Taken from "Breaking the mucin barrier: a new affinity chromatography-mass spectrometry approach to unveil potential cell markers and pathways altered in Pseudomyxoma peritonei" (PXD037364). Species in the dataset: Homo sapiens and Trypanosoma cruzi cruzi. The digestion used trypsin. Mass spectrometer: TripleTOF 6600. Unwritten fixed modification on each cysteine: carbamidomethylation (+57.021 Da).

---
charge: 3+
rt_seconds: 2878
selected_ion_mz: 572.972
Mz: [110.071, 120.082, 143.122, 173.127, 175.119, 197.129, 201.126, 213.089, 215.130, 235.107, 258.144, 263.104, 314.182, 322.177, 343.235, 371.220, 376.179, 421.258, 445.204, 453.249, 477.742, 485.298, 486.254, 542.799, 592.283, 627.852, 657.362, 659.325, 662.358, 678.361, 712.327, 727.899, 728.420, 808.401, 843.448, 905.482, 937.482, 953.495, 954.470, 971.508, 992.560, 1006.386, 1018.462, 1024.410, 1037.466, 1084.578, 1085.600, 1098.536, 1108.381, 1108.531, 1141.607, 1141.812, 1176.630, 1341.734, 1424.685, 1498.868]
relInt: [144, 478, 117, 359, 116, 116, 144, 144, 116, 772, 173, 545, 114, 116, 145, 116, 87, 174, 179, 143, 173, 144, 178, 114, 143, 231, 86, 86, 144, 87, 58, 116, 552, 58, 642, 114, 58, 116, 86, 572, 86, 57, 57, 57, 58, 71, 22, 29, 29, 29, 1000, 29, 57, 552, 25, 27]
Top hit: DFISLGLQDGHLVFR
Certainty: 0.99
Source protein: Basement membrane-specific heparan sulfate proteoglycan core protein (HSPG2, P98160)
Residues: 4258-4272
Organism: Homo sapiens
Residues the ladder does not order: D1-F2, G10-H11, V13-F14
Fragment assignments: 110.071 is imm(H), 120.082 is imm(F), 175.119 is y1, 235.107 is a2, 258.144 is internal SLG, 263.104 is b2, 421.258 is y3, 445.204 is b4-H2O, 477.742 is y8-NH3++, 486.254 is y8++, 542.799 is y9++, 592.283 is b11++, 627.852 is y11++, 662.358 is y12-H2O++, 727.899 is y13++, 728.420 is y6, 843.448 is y7, 953.495 is y8-H2O, 954.470 is y8-NH3, 971.508 is y8, 1084.578 is y9, 1141.607 is y10, 1341.734 is y12